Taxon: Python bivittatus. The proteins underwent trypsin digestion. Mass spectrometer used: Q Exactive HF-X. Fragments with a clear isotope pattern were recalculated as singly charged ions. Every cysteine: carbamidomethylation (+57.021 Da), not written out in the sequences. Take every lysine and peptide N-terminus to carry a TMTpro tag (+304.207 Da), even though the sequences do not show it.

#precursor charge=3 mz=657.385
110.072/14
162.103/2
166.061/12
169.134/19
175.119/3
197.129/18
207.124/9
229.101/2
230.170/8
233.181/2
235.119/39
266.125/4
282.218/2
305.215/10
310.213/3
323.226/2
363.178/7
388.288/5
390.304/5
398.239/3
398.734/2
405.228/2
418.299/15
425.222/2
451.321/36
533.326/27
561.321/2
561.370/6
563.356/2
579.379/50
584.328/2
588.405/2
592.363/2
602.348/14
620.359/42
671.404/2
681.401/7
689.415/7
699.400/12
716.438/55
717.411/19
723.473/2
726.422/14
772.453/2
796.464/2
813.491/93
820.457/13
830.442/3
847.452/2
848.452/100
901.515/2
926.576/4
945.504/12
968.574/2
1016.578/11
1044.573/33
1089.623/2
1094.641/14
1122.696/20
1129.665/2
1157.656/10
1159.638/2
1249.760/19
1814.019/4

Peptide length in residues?
Its length is 12 residues.

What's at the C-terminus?
Residue: lysine (K).

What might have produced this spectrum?
IDSPMPVIPHQK - secure

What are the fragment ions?
110.072 -> H immonium, 169.134 -> int PV-CO, 197.129 -> int PV, 207.124 -> int PH-CO, 229.101 -> int PM, 235.119 -> int PH, 266.125 -> int HQ, 305.215 -> tag ion, 310.213 -> int PVI, 363.178 -> int PHQ, 390.304 -> a1+, 398.734 -> y4-NH3++, 418.299 -> b1+, 425.222 -> int PMPV, 451.321 -> y1+, 533.326 -> b2+, 561.370 -> y2-H2O+, 579.379 -> y2+, 592.363 -> a3+, 602.348 -> b3-H2O+, 620.359 -> b3+, 689.415 -> a4+, 699.400 -> b4-H2O+, 716.438 -> y3+, 717.411 -> b4+, 796.464 -> y4-NH3+, 813.491 -> y4+, 820.457 -> a5+, 830.442 -> b5-H2O+, 848.452 -> b5+, 926.576 -> y5+, 945.504 -> b6+, 1016.578 -> a7+, 1044.573 -> b7+, 1122.696 -> y7+, 1129.665 -> a8+, 1157.656 -> b8+

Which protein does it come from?
LIM domain-binding protein 3-like isoform X1 (LOC103060090, A0A9F5MYT2), residues 96 to 107.

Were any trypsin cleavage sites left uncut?
The peptide contains none.

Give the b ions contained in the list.
b1, b2, b3, b4, b5, b6, b7 and b8.

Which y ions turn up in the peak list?
y1, y2, y3, y4, y5 and y7.